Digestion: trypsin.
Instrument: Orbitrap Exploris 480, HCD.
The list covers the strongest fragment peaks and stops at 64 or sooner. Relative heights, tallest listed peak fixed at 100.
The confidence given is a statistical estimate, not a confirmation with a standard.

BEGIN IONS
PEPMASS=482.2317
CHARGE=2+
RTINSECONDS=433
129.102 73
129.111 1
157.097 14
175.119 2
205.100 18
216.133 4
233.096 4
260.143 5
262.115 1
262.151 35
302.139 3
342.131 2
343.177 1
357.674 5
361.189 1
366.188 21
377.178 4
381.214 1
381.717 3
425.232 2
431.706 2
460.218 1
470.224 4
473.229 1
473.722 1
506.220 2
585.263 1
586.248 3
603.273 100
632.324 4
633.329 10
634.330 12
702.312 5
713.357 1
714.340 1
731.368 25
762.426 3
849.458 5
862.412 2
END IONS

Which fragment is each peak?
175.119 y1 +R, 262.151 y2 +S, 377.178 y3 +D, 506.220 y4 +E, 603.273 y5 +P, 302.139 y5(2+), 731.368 y6 +K, 366.188 y6(2+), 862.412 y7 +M, 431.706 y7(2+), 233.096 b2 +TM, 361.189 b3 +K, 702.312 b6 +PED, 585.263 y5-H2O, 586.248 y5-NH3, 713.357 y6-H2O, 714.340 y6-NH3, 357.674 y6-NH3(2+), 343.177 b3-H2O, 205.100 a2, 473.229 p-H2O(2+), 473.722 p-NH3(2+), 260.143 int(MK), 342.131 int(PED), 470.224 int(KPED)

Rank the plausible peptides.
TMKPEDSR (0.99)

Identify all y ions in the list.
y1, y2, y3, y4, y5, y6 and y7.

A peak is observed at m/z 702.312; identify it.
The ion b6 accounts for m/z 702.312: the first 6 residues (TMKPED), charge 1+.

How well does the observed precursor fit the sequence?
Referenced to the computed m/z of 482.2318, the error is -0.3 ppm.